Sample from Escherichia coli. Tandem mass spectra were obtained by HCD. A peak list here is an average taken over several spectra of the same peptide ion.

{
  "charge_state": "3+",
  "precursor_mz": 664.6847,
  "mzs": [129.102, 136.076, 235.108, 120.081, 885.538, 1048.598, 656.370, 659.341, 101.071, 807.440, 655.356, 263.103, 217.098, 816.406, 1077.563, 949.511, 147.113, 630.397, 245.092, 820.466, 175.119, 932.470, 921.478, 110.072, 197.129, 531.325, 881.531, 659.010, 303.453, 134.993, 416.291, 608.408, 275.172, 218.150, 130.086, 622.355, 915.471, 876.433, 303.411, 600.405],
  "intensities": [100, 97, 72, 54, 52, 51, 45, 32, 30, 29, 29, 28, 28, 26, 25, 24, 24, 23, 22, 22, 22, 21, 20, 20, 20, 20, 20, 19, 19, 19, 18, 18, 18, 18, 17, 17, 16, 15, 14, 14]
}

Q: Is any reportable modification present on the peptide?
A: Yes, the following: oxidation to kynurenine on W11.

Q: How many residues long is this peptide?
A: Number of residues: 16.

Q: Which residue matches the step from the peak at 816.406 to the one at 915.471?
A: Observed difference: 99.065. Matching residue: valine (V). Residue mass: 99.068.

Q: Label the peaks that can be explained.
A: 175.119 is y1+ | 416.291 is y3+ | 531.325 is y4+ | 630.397 is y5+ | 820.466 is y6+ | 949.511 is y7+ | 1077.563 is y8+ | 932.470 is y15++ | 816.406 is b7+ | 915.471 is b8+ | 659.010 is precursor-NH3+++ | 101.071 is immonium Q | 659.341 is precursor-NH3+++ iso1

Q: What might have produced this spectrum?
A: {"KLNTEETVQEW(kyn)VDKIR": 0.99}

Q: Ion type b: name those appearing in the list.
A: b7 and b8.